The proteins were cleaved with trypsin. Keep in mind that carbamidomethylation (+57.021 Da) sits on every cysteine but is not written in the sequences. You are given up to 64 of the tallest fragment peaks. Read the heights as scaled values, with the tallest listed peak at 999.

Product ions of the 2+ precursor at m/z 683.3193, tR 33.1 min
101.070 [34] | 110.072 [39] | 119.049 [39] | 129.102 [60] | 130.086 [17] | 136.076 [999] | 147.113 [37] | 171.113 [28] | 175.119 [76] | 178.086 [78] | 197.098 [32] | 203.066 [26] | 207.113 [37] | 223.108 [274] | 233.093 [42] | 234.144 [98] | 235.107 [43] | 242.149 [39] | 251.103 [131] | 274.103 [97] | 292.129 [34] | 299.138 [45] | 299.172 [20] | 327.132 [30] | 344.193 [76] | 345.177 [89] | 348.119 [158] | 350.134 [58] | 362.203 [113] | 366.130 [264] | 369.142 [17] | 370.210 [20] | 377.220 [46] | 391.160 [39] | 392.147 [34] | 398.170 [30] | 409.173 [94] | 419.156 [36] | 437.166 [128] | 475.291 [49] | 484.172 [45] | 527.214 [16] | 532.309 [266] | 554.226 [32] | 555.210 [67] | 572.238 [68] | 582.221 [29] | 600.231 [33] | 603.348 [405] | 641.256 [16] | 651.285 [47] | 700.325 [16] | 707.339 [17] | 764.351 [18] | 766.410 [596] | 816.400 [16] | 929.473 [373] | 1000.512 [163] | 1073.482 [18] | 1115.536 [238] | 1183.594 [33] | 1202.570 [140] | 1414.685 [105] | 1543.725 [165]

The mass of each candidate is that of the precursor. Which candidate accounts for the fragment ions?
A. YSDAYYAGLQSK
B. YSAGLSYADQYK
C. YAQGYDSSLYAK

It is A, YSDAYYAGLQSK. b and y ions matched in the spectrum: 15 for A, 4 for B and 3 for C.

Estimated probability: 99%
Peak labels: {"y1": 147.11, "y2": 234.14, "y3": 362.20, "y4": 475.29, "y5": 532.31, "y6": 603.35, "y7": 766.41, "y8": 929.47, "y9": 1000.51, "y10": 1115.54, "y11": 1202.57, "b2": 251.10, "b3": 366.13, "b4": 437.17, "b5": 600.23, "y1-H2O": 129.10, "y1-NH3": 130.09, "y3-H2O": 344.19, "y3-NH3": 345.18, "b2-H2O": 233.09, "b3-H2O": 348.12, "b4-H2O": 419.16, "b5-H2O": 582.22, "a2": 223.11, "a4": 409.17, "a5": 572.24, "GL internal": 171.11, "SD internal": 203.07, "AY-CO internal": 207.11, "AY internal": 235.11, "LQ internal": 242.15, "SDA internal": 274.10, "YAG internal": 292.13, "YY-CO internal": 299.14, "GLQ internal": 299.17, "YY internal": 327.13, "DAY internal": 350.13, "AGLQ internal": 370.21, "AYY internal": 398.17, "Q immonium": 101.07, "Y immonium": 136.08}